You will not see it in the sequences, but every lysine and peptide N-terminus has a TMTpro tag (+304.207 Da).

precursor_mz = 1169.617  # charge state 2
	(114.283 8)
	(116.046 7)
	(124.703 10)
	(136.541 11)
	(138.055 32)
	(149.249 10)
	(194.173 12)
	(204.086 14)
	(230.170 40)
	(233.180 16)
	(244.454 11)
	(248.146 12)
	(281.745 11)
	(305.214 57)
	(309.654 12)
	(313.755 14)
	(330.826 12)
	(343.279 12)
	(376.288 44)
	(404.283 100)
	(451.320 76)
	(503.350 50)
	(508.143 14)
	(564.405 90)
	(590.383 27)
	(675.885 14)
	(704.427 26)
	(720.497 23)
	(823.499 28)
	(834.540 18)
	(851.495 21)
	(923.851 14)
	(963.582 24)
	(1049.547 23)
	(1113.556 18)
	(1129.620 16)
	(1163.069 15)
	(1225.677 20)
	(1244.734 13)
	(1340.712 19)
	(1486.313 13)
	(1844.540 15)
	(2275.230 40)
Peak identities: 451.320 y1 +K, 564.405 y2 +L, 720.497 y4 +GV, 834.540 y5 +N, 963.582 y6 +E, 1225.677 y8 +FD, 1340.712 y9 +D, 404.283 b1 +V, 503.350 b2 +V, 590.383 b3 +S, 704.427 b4 +N, 851.495 b5 +F, 1113.556 b7 +M[+15.9949]D, 376.288 a1, 823.499 a5, 305.214 tag ion
Interpretation: VVSNFM[+15.9949]DFDENGVLK
Assignment confidence: secure, 99%
Alternatives: none close
Mods: oxidation on M6 | Share of listed intensity explained: 60% | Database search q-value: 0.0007 | Residues whose order the peaks leave open: F8-D9, G12-V13

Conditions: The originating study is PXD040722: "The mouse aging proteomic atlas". Sample from Mus musculus. The sample: strain: C57BL/6J; genotype: wild type; mixed in run: ages 6, 15, 24 and 30 months. The proteins had been digested by trypsin. Spectrometer: Orbitrap Fusion Lumos.